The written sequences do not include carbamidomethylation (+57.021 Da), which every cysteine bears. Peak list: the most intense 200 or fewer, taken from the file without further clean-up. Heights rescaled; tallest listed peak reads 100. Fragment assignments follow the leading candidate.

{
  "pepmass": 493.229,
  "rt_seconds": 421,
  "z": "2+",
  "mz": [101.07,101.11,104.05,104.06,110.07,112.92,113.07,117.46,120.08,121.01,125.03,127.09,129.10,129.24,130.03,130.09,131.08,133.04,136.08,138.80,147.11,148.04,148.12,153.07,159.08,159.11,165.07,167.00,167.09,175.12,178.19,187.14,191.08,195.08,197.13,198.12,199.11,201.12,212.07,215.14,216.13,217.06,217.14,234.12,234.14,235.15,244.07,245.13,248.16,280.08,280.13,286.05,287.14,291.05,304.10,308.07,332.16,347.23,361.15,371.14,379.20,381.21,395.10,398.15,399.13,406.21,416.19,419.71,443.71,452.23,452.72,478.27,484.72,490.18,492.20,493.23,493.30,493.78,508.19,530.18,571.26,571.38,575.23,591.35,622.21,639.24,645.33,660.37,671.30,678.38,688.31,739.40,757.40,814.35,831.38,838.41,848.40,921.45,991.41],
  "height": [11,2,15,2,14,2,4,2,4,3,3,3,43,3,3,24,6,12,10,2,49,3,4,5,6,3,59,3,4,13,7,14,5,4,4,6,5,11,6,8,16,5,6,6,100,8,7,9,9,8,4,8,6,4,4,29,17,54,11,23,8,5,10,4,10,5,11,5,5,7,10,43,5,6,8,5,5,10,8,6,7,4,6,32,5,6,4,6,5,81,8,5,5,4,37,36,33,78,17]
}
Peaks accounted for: 101.11 Imm-K; 104.05 Imm-M; 129.10 y1-H2O; 130.09 y1-NH3; 133.04 Imm-C(cam); 147.11 y1; 148.12 y1 iso1; 201.12 internal SL; 216.13 y2-H2O; 217.14 internal LM-CO; 234.14 y2; 235.15 y2 iso1; 244.07 b2-CH4SO; 245.13 internal LM; 280.08 a2; 308.07 b2; 332.16 internal SLM; 347.23 y3; 361.15 internal CSL; 395.10 b3; 419.71 y7++; 478.27 y4; 490.18 b4-H2O; 492.20 internal CSLM; 493.23 p++; 508.19 b4; 575.23 b5-CH4SO; 591.35 y5; 639.24 b5; 660.37 y6-H2O; 678.38 y6; 688.31 b6-CH4SO; 838.41 y7
Likeliest peptide: M(+15.99)CSLMLSK
P(correct): 99%
Backbone bonds with an ion: 7 of 7 | Neutral mass: 984.443 Da

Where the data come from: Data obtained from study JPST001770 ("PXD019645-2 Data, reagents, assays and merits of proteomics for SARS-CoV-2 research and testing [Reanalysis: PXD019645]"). The peptides come from proteins digested with trypsin. The measurements were made on Orbitrap Fusion Lumos.